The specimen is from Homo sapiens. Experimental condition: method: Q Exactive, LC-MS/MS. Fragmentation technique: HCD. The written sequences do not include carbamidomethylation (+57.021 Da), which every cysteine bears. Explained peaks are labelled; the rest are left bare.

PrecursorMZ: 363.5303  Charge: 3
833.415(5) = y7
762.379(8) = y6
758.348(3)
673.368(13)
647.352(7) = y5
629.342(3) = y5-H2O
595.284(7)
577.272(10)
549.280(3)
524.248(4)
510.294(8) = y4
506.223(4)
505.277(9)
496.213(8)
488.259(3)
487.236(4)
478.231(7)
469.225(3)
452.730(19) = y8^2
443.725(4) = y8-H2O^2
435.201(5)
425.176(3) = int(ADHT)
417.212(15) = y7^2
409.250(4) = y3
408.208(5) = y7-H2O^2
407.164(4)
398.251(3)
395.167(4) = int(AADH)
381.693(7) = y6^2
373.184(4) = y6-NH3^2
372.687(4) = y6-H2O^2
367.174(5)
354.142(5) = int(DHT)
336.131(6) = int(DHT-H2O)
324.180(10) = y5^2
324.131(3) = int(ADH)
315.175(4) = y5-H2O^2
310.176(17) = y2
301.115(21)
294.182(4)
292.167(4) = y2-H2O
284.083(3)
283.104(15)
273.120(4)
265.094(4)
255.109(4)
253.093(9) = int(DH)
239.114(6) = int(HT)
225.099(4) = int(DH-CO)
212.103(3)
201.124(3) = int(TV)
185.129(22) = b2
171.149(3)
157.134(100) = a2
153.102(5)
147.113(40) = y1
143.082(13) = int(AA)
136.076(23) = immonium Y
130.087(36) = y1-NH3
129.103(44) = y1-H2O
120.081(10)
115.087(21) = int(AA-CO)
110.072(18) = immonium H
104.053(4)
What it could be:
- ALAADHTVYK (prob. 0.99)
Modified residues: none
Chemical formula: C49H77N13O15
Monoisotopic mass: 1087.5662 Da
Bonds covered: 8 of 9
Observed mass: 1087.569 Da
Residues whose order the peaks leave open: A1-L2